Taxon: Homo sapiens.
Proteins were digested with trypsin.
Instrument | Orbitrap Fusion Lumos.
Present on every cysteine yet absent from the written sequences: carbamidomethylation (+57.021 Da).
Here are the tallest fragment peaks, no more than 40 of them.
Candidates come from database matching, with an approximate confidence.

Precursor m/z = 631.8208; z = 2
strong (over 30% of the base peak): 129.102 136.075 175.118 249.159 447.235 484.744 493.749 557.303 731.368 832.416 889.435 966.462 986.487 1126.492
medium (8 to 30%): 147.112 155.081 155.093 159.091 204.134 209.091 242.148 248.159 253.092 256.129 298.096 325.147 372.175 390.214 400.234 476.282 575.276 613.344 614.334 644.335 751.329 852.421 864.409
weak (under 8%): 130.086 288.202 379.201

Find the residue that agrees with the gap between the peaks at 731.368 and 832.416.
Between the peaks lies a gap of 101.048, matching threonine (T), for which the residue mass is 101.048.

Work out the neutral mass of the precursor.
The expression (m/z − 1.00728) × 2 evaluates to 1261.627 Da.

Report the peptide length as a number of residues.
Residues: 12.

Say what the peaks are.
175.118 y1; 557.303 y5; 644.335 y6; 731.368 y7; 832.416 y8; 889.435 y9; 986.487 y10; 493.749 y10++; 575.276 y11++; 484.744 y10-H2O++; 249.159 a2; 155.081 PG internal; 256.129 PGT internal; 136.075 immonium Y

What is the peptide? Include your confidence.
* IYPGTSSPAVDR - confident

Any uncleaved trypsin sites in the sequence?
Count: 0.

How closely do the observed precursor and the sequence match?
Compared with the calculated m/z (631.8224), the error amounts to -2.5 ppm.

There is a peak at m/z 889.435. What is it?
The ion y9 gives the peak at m/z 889.435; it corresponds to the last 9 residues (GTSSPAVDR), charge 1+.

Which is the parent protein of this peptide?
Retinal-specific phospholipid-transporting ATPase ABCA4 (ABCA4, P78363), residues 1946 to 1957.